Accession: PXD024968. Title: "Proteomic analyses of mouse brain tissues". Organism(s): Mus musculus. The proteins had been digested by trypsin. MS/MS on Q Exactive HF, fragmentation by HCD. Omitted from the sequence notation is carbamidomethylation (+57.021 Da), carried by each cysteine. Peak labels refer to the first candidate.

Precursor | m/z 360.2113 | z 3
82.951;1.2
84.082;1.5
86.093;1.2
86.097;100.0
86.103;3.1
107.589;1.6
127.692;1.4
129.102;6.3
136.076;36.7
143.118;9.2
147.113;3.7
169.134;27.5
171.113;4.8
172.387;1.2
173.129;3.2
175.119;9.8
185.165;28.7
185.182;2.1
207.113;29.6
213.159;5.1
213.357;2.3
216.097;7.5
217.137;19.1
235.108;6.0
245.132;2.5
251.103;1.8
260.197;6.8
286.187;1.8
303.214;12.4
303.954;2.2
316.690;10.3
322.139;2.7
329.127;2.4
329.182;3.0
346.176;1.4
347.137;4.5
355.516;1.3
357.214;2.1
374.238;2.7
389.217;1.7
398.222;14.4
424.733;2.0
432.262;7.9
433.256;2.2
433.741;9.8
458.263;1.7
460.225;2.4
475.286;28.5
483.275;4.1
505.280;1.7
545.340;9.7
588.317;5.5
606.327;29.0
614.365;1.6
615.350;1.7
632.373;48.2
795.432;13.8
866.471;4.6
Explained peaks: 175.119 y1; 303.214 y2; 545.340 y4; 632.373 y5; 316.690 y5²⁺; 795.432 y6; 398.222 y6²⁺; 866.471 y7; 433.741 y7²⁺; 483.275 y8²⁺; 213.159 b2; 286.187 y2-NH3; 614.365 y5-H2O; 615.350 y5-NH3; 389.217 y6-H2O²⁺; 424.733 y7-H2O²⁺; 185.165 a2; 143.118 int VA-CO; 171.113 int VA; 207.113 int AY-CO; 235.108 int AY; 251.103 int YS; 322.139 int AYS; 458.263 int SIEK; 84.082 imm K-NH3; 86.097 imm L/I; 136.076 imm Y
Sequence: IVAYSIEKR - probable
Mods: none
Mass error: -5.7 ppm
Matched intensity: 67%
Backbone bonds with an ion: 7 of 8
Protein: Titin (Ttn, A2ASS6)
Protein positions: 29675-29683
Taxon: Mus musculus